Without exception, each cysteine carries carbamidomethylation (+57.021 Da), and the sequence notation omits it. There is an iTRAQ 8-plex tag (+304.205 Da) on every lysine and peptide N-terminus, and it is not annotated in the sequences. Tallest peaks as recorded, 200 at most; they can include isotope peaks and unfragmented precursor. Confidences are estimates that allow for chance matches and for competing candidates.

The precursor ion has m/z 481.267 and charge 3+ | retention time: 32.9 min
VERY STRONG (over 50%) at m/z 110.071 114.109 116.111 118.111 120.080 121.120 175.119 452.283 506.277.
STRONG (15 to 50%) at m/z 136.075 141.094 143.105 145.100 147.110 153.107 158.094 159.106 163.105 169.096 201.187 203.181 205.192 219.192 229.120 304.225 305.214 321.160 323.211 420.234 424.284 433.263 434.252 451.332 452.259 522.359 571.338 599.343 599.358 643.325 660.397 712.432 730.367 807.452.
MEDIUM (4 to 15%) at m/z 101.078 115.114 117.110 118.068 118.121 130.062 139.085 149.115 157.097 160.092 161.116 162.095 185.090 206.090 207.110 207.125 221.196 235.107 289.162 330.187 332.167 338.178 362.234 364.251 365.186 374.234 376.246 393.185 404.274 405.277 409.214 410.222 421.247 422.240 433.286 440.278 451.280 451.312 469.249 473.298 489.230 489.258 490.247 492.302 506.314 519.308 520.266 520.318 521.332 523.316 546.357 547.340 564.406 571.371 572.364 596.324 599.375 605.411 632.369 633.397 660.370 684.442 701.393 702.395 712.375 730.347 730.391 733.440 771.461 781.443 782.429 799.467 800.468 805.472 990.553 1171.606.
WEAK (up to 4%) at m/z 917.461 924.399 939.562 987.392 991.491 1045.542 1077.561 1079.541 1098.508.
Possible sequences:
1) FFLSHPAYR (confidence 99%)
PTMs: only the fixed ones
Intensity explained: 43%
Cleavages seen: 8 of 8
Measured neutral mass: 1440.779 Da
Order not fixed by the main ion series: none
Annotated peaks: 114.109 (reporter) | 506.277 (y4) | 116.111 (reporter) | 110.071 (H immonium) | 121.120 (reporter) | 452.283 (b1) | 175.119 (y1) | 118.111 (reporter) | 305.214 (tag ion) | 136.075 (Y immonium) | 599.343 (b2) | 424.284 (a1) | 321.160 (y2-NH3) | 730.367 (y6) | 712.432 (b3) | 158.094 (y1-NH3) | 643.325 (y5) | 118.121 (reporter) | 684.442 (a3) | 409.214 (y3) | 393.185 (internal SHPA) | 781.443 (b4-H2O) | 338.178 (y2) | 117.110 (reporter) | 115.114 (reporter) | 799.467 (b4) | 800.468 (b4 M+1)

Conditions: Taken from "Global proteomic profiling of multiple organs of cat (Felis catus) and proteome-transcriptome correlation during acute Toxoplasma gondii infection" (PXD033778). This sample is of Felis catus origin. Cats were orally infected with Toxoplasma gondii PRU cysts or given PBS, and six organs were harvested on day 7 post-infection. iTRAQ 8-plex proteomics compared infected and control cats in each organ. Sample details: time: 7 days post-infection. The protein sample was treated with trypsin for digestion. Instrument | TripleTOF 5600.